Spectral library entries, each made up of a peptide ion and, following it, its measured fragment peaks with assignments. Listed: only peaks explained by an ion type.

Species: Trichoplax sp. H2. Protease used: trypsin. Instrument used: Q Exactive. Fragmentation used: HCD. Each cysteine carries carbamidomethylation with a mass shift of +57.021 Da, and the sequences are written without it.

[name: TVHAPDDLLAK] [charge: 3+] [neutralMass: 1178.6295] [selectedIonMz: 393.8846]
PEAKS
peak(84.08, 18)[imm K-NH3] peak(86.10, 100)[imm L/I] peak(88.04, 2)[imm D] peak(110.07, 11)[imm H]
peak(129.10, 29)[y1-H2O] peak(130.09, 13)[y1-NH3] peak(147.11, 25)[y1] peak(173.13, 16)[a2]
peak(200.14, 2)[y2-H2O] peak(201.12, 8)[b2] peak(218.15, 10)[y2] peak(331.23, 8)[y3]
peak(338.18, 4)[b3] peak(409.22, 7)[b4] peak(736.33, 2)[b7]
Certainty: secure, 99%

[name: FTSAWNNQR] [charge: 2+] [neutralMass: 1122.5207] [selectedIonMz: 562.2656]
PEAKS
peak(84.04, 20)[imm Q-NH3] peak(87.06, 2)[imm N] peak(101.07, 13)[imm Q] peak(120.08, 100)[imm F]
peak(131.08, 2)[internal-SA-CO] peak(159.08, 4)[internal-SA] peak(159.09, 21)[imm W] peak(175.12, 22)[y1]
peak(221.13, 46)[a2] peak(231.11, 19)[b2-H2O] peak(249.12, 15)[b2] peak(303.18, 3)[y2]
peak(318.14, 14)[b3-H2O] peak(336.15, 3)[b3] peak(350.66, 9)[y5-NH3++] peak(359.17, 3)[y5++]
peak(389.19, 3)[b4-H2O] peak(417.22, 8)[y3] peak(531.27, 22)[y4] peak(700.32, 3)[y5-NH3]
peak(717.34, 42)[y5] peak(788.38, 14)[y6] peak(875.41, 37)[y7] peak(976.46, 4)[y8]
Certainty: secure, 99%